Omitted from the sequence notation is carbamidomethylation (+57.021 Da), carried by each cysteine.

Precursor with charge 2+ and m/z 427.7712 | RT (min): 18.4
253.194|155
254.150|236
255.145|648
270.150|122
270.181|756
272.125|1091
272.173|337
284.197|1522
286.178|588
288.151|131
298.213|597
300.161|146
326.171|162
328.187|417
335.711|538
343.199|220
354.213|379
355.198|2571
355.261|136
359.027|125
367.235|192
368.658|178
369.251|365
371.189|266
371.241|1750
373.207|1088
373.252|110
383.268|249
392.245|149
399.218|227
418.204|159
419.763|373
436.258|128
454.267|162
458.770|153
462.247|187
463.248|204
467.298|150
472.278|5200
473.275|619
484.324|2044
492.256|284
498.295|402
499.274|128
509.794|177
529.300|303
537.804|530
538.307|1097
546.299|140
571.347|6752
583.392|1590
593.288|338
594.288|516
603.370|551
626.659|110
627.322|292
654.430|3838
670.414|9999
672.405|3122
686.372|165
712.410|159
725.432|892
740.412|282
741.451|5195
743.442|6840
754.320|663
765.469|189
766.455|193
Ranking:
1) LAVVVEPK - 99%
Modifications: none; Chemical formula: C40H71N9O11; Mass error: +0.6 ppm; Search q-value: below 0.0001
What each peak is:
internal-AVV: 270.181
b3: 284.197
y5^2+: 286.178
internal-VVV: 298.213
internal-VEP: 326.171
internal-VVE: 328.187
y6^2+: 335.711
y3-H2O: 355.198
internal-AVVV: 369.251
y3: 373.207
b4: 383.268
y4-H2O: 454.267
y4: 472.278
y5: 571.347
y6: 670.414
y7: 741.451
Looks chimeric with: AEAVLPVR (2+, m/z 427.76): b3 272.125, y3 371.241, y4 484.324, y5 583.392, y6 654.430

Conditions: Biological source: Myxococcus xanthus DK 1622. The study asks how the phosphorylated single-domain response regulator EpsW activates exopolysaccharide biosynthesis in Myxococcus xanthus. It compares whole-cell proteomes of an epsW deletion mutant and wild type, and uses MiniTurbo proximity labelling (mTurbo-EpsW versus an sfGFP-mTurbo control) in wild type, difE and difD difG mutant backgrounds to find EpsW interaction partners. Sample conditions: strain: DK1622 background; material: cells. Protein digestion was performed with trypsin. Recorded with HCD fragmentation (instrument: Orbitrap Exploris 480).